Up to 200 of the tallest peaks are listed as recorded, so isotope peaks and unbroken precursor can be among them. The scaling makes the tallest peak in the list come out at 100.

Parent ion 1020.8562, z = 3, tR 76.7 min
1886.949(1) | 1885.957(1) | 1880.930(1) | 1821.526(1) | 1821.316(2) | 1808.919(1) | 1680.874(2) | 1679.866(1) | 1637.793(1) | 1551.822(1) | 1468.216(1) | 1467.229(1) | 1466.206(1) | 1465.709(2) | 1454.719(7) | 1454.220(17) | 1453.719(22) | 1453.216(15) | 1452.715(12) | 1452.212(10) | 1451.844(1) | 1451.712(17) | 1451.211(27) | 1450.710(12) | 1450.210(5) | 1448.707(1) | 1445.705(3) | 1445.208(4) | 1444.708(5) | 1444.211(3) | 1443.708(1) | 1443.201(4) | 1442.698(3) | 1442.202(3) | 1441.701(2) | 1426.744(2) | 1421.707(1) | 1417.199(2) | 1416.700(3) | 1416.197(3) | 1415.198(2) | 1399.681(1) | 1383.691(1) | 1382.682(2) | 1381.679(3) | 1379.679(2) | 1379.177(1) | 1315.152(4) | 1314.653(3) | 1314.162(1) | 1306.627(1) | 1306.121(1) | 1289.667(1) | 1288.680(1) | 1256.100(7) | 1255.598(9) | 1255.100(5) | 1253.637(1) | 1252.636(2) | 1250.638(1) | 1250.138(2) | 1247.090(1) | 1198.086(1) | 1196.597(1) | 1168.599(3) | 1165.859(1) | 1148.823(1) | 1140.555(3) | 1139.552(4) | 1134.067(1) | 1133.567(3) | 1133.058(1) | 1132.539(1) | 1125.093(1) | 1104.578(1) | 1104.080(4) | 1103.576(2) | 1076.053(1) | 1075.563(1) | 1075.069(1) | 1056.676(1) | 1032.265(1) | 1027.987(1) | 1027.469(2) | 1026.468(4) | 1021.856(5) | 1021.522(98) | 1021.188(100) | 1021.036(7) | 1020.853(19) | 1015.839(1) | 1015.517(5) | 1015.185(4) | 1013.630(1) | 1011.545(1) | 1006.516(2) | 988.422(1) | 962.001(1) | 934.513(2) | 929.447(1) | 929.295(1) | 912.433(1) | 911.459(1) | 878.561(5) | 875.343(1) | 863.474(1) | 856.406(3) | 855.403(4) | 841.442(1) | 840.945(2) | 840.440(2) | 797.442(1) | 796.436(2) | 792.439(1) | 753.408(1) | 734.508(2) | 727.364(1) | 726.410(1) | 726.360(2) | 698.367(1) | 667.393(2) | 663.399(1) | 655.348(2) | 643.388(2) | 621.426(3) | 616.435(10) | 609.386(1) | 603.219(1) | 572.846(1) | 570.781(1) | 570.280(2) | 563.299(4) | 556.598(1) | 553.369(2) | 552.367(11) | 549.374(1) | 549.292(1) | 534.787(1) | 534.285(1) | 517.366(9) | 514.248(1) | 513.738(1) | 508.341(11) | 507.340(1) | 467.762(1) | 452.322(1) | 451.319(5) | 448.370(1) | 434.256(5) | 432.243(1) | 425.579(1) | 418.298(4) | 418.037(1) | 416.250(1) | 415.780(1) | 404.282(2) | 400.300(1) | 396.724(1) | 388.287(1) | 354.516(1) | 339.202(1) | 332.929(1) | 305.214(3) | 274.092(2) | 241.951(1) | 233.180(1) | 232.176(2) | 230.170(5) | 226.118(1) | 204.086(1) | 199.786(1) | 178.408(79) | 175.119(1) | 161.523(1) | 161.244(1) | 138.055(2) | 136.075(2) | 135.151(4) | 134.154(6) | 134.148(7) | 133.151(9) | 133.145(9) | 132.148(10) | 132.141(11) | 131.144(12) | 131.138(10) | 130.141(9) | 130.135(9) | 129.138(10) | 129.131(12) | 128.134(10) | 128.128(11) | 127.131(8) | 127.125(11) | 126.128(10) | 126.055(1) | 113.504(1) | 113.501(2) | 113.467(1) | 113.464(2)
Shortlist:
#1 (+304.21)-EEYEGNLLEAGLELERDEDTK(+304.21) 0.99
Modified residues: a TMTpro tag on the N-terminus and a TMTpro tag on K21 | Elemental formula: C119[13C]14H212N28[15N]4O49 | Calculated mass: 3059.5432 Da | Error: +1.2 ppm | Explained intensity: 34% | Protein match: Anoctamin-1 (ANO1, Q5XXA6) | Location: 129-149 | Taxon: Homo sapiens | Precursor neutral mass: 3059.547 Da | Residues whose order the peaks leave open: A10-G11, L12-E13
Peak labels:
m/z 451.32: y1
m/z 552.37: y2
m/z 667.39: y3
m/z 796.44: y4
m/z 911.46: y5
m/z 534.29: y6++
m/z 1196.60: y7
m/z 655.35: y8++
m/z 1551.82: y10
m/z 1679.87: y12
m/z 840.44: y12++
m/z 1808.92: y13
m/z 1075.07: y16++
m/z 1103.58: y17++
m/z 1314.16: y20++
m/z 434.26: b1
m/z 563.30: b2
m/z 726.36: b3
m/z 855.40: b4
m/z 912.43: b5
m/z 1026.47: b6
m/z 1139.55: b7
m/z 1252.64: b8
m/z 1381.68: b9
m/z 1133.06: b17++
m/z 1255.10: b19++
m/z 1421.71: y9-NH3
m/z 698.37: a3
m/z 1015.19: prec-NH3+++
m/z 1020.85: prec+++
m/z 136.08: Imm-Y
m/z 305.21: cleaved tag
m/z 126.13: tag reporter
m/z 127.13: tag reporter
m/z 127.13: tag reporter
m/z 128.13: tag reporter
m/z 128.13: tag reporter
m/z 129.13: tag reporter
m/z 129.14: tag reporter
m/z 130.14: tag reporter
m/z 130.14: tag reporter
m/z 131.14: tag reporter
m/z 131.14: tag reporter
m/z 132.14: tag reporter
m/z 132.15: tag reporter
m/z 133.15: tag reporter
m/z 133.15: tag reporter
m/z 134.15: tag reporter
m/z 134.15: tag reporter
m/z 135.15: tag reporter
m/z 452.32: y1 isotope
m/z 534.79: y6++ isotope
m/z 553.37: y2 isotope
m/z 727.36: b3 isotope
m/z 797.44: y4 isotope
m/z 840.95: y12++ isotope
m/z 841.44: y12++ 2nd isotope
m/z 856.41: b4 isotope
m/z 1015.52: prec-NH3+++ isotope
m/z 1027.47: b6 isotope
m/z 1075.56: y16++ isotope
m/z 1104.08: y17++ isotope
m/z 1104.58: y17++ 2nd isotope
m/z 1133.57: b17++ isotope
m/z 1134.07: b17++ 2nd isotope
m/z 1140.56: b7 isotope
m/z 1253.64: b8 isotope
m/z 1255.60: b19++ isotope
m/z 1256.10: b19++ 2nd isotope
m/z 1314.65: y20++ isotope
m/z 1315.15: y20++ 2nd isotope
m/z 1382.68: b9 isotope
m/z 1383.69: b9 2nd isotope
m/z 1680.87: y12 isotope

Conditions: The sample originates from Homo sapiens. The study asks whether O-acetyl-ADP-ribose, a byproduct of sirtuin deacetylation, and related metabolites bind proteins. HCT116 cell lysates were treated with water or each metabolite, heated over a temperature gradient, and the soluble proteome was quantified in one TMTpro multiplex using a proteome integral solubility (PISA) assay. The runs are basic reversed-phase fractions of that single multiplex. Digestion protease: trypsin. The mass spectrometer used was Orbitrap Fusion Lumos, with HCD as the fragmentation method.